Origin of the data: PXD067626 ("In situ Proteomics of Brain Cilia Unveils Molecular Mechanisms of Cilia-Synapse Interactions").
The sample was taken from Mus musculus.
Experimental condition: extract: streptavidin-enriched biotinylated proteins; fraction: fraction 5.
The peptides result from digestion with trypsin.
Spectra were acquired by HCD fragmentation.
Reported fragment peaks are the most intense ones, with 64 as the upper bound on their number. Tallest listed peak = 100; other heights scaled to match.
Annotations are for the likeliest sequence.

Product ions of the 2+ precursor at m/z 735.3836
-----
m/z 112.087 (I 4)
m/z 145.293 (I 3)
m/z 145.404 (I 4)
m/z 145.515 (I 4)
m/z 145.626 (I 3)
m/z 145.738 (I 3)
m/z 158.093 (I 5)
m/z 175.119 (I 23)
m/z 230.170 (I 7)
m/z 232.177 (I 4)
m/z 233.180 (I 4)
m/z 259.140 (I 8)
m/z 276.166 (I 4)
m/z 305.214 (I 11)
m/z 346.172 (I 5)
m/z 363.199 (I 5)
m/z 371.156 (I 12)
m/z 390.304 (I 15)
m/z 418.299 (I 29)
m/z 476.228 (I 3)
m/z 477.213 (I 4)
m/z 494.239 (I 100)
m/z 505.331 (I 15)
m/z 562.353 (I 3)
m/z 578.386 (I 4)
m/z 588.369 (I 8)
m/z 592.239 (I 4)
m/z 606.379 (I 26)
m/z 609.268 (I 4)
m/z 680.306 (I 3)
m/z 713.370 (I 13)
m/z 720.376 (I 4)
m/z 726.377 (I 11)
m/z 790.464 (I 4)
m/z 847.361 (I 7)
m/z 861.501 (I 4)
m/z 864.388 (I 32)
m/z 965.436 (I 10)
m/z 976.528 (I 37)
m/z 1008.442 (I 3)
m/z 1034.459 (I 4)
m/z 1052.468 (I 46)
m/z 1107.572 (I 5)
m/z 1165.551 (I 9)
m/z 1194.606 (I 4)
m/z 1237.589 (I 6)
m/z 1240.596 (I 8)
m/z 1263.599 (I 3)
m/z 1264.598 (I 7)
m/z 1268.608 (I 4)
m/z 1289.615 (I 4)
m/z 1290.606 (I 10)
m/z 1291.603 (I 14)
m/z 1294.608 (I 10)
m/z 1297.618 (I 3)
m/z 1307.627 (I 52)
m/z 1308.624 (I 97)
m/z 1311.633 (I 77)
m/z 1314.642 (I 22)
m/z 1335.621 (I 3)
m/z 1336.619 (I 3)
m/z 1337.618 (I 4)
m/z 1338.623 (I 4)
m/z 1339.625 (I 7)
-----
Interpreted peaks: y1 +R 175.12, y2 +T 276.17, y3 +S 363.20, y4 +M 494.24, y5 +D 609.27, y6 +A 680.31, y8 +PS 864.39, y9 +T 965.44, y10 +S 1052.47, b1 +[+304.2071]-L 418.30, b2 +S 505.33, b3 +T 606.38, b5 +PS 790.46, b6 +A 861.50, b7 +D 976.53, b8 +M 1107.57, b9 +S 1194.61, y1-NH3 158.09, y2-NH3 259.14, y3-NH3 346.17, y4-H2O 476.23, y4-NH3 477.21, y5-NH3 592.24, y8-NH3 847.36, y10-H2O 1034.46, b3-H2O 588.37, a1 390.30, a3 578.39, p-H2O 2+ 726.38, PSAD internal 371.16, imm(R-NH3) 112.09, intact tag 305.21
Candidates: {"[+304.2071]-LSTPSADMSTR": "99%"}
Formula: C54[13C]7H105N15[15N]2O22S
Calculated mass: 1468.7516 Da
Precursor mass error: +0.7 ppm
Share of listed intensity explained: 53%
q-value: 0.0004
Protein's organism: Mus musculus
Peptide ends: one end was not made by the enzyme
Residues the ladder does not order: P4-S5